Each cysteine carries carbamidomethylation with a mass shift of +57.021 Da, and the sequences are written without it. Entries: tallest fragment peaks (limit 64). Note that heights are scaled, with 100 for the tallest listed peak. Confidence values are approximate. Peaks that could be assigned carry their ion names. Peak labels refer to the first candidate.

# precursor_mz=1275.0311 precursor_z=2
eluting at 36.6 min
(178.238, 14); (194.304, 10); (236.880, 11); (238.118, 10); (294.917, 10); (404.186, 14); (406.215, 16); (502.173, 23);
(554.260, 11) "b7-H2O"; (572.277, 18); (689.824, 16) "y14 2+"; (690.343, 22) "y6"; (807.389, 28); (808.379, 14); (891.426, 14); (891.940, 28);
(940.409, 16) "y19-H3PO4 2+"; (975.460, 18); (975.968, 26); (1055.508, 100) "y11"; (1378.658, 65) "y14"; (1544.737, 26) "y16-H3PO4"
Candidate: SSGTAPAPAS(ph)PS(ph)PPEPGPGGEAESVR, uncertain, 60%; alternatively another sequence or form, uncertain, 40%

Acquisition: The sample was obtained from Mus musculus. Experimental condition: strain: C57; material: sensorimotor cortex homogenate; treatment: monomeric alpha-synuclein (control); time: 3 months post-injection; extract: phosphopeptide enrichment (PolyMAC). Proteins were cut into peptides with trypsin. The measurements used Orbitrap Fusion Lumos as the mass spectrometer and HCD for fragmentation.